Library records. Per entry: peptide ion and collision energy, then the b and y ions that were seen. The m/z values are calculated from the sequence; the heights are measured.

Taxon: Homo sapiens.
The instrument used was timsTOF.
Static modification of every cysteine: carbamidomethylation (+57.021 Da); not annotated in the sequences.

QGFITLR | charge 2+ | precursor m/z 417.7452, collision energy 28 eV
288.203 100 = y2
389.251 58 = y3
502.335 81 = y4
649.403 22 = y5
706.425 78 = y6

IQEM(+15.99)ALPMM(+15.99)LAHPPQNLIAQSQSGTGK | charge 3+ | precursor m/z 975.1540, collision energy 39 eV
371.193 65 = b3
449.235 80 = y5
577.294 46 = y6
602.320 81 = y12²⁺
664.326 90 = y7
666.349 79 = y13²⁺
763.402 100 = y15²⁺
792.385 30 = y8
863.422 72 = y9
976.506 66 = y10
1066.539 71 = b19²⁺
1089.590 41 = y11

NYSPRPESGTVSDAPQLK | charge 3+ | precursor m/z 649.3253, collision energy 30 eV
278.114 100 = b2
388.255 86 = y3
485.308 75 = y4
551.791 79 = y11²⁺
556.345 70 = y5
638.302 92 = b12²⁺
671.372 74 = y6
758.404 81 = y7
791.415 95 = y15²⁺
834.931 80 = y16²⁺
857.473 36 = y8
931.427 56 = b8
1015.542 58 = y10
1089.496 26 = b10
1231.616 21 = y12

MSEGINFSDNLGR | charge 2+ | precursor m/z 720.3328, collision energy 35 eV
232.140 81 = y2
345.224 67 = y3
405.144 27 = b4
518.228 33 = b5
574.294 37 = y5
632.271 87 = b6
661.326 57 = y6
808.395 70 = y7
922.438 100 = y8
1092.543 28 = y10
1221.586 7 = y11

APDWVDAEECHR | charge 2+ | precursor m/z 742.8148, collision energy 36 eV
284.124 100 = b3
470.203 55 = b4
472.209 57 = y3
569.272 33 = b5
601.251 36 = y4
684.299 45 = b6
730.294 37 = y5
755.336 64 = b7
801.331 43 = y6
916.358 67 = y7
1015.426 29 = y8
1201.505 15 = y9
1316.532 8 = y10

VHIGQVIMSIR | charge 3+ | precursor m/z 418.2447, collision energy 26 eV
237.135 12 = b2
288.203 8 = y2
310.183 4 = y5²⁺
350.219 8 = b3
375.235 22 = y3
407.240 8 = b4
506.276 100 = y4
535.299 31 = b5
577.329 12 = y10²⁺
619.360 33 = y5
634.367 29 = b6
718.428 6 = y6
747.451 4 = b7
903.508 4 = y8

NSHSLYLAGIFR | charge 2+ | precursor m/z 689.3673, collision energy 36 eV
339.141 68 = b3
426.173 21 = b4
492.293 38 = y4
539.257 99 = b5
563.330 36 = y5
676.414 71 = y6
702.321 54 = b6
815.405 62 = b7
839.477 100 = y7
952.561 47 = y8
1039.594 86 = y9

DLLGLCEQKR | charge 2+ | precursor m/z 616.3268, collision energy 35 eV
229.118 38 = b2
303.214 32 = y2
342.202 20 = b3
399.224 41 = b4
431.272 31 = y3
512.308 24 = b5
560.315 21 = y4
720.346 81 = y5
833.430 52 = y6
890.451 100 = y7
929.440 23 = b8
1003.535 25 = y8

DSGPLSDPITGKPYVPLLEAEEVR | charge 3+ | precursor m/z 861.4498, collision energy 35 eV
357.140 29 = b4
403.230 27 = y3
470.225 38 = b5
528.290 100 = y9²⁺
532.273 13 = y4
557.257 68 = b6
577.824 29 = y10²⁺
603.310 23 = y5
672.284 79 = b7
707.882 42 = y12²⁺
714.854 25 = b14²⁺
732.352 47 = y6
764.388 16 = b15²⁺
800.441 24 = y14²⁺
812.914 16 = b16²⁺
845.436 16 = y7
850.965 30 = y15²⁺
869.457 39 = b17²⁺
882.420 17 = b9
907.507 64 = y16²⁺
925.999 17 = b18²⁺
956.033 78 = y17²⁺
958.520 27 = y8
983.468 21 = b10
990.520 13 = b19²⁺
1013.546 65 = y18²⁺
1040.490 6 = b11
1055.573 53 = y9
1057.062 58 = y19²⁺
1113.604 19 = y20²⁺
1154.642 10 = y10
1168.584 8 = b12
1190.642 17 = y22²⁺
1414.758 13 = y12
1428.701 3 = b14
1527.769 20 = b15

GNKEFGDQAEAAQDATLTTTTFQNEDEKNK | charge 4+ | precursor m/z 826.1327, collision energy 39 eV
518.293 35 = y4
576.270 54 = y9²⁺
633.320 62 = y5
731.316 100 = b14²⁺
748.326 51 = b7
778.365 75 = y13²⁺
817.358 87 = b16²⁺
876.385 58 = b8
876.406 9 = y7
920.950 22 = y16²⁺
978.463 22 = y17²⁺
1025.472 75 = b20²⁺
1076.464 57 = b10
1113.530 73 = y20²⁺
1151.533 19 = y9
1213.559 35 = b23²⁺
1353.628 24 = y11